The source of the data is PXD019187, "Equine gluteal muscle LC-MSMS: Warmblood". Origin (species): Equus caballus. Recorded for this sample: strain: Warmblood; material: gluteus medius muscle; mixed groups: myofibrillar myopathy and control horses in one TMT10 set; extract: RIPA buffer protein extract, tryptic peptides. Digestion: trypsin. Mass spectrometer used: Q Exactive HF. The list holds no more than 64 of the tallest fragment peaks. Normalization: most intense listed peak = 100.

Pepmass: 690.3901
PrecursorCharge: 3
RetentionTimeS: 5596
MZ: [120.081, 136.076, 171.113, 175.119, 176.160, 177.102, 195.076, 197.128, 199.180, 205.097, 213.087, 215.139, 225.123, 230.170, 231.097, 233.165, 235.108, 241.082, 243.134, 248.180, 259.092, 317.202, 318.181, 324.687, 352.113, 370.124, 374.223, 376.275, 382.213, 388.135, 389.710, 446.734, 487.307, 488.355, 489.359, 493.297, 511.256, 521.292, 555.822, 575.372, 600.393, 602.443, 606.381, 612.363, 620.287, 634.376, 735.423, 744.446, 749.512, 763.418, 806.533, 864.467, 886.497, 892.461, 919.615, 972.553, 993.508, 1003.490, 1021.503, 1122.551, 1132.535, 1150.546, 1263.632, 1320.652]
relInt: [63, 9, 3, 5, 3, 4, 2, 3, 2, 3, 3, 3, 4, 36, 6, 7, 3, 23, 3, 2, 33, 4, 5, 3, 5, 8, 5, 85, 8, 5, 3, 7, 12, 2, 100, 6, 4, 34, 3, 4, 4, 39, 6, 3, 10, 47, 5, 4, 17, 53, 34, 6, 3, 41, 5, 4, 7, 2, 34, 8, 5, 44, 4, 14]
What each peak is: 120.081 is F immonium, 171.113 is LG internal, 177.102 is GF-CO internal, 205.097 is GF internal, 215.139 is IE-CO internal, 225.123 is IE-H2O internal, 230.170 is tag ion, 231.097 is EE-CO internal, 241.082 is EE-H2O internal, 243.134 is IE internal, 259.092 is EE internal, 317.202 is b1, 318.181 is GFI internal, 370.124 is EEE-H2O internal, 374.223 is b2, 376.275 is y1, 388.135 is EEE internal, 489.359 is y2, 493.297 is a3, 521.292 is b3, 602.443 is y3, 606.381 is a4, 634.376 is b4, 735.423 is a5, 749.512 is y4, 763.418 is b5, 806.533 is y5, 864.467 is a6, 892.461 is b6, 919.615 is y6, 993.508 is a7, 1003.490 is b7-H2O, 1021.503 is b7, 1122.551 is a8, 1132.535 is b8-H2O, 1150.546 is b8, 1263.632 is b9, 1320.652 is b10
Assignment: [TMT6plex]-SGFIEEEELGFILK[TMT6plex]
Confidence: high
Mods: a TMT 6/10/11-plex tag on the N-terminus and a TMT 6/10/11-plex tag on K14
Intensity explained: 87%
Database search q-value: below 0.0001
Protein: Parvalbumin (pvalb1, C1L371)
Location: 56-69
Neutral mass: 2068.148 Da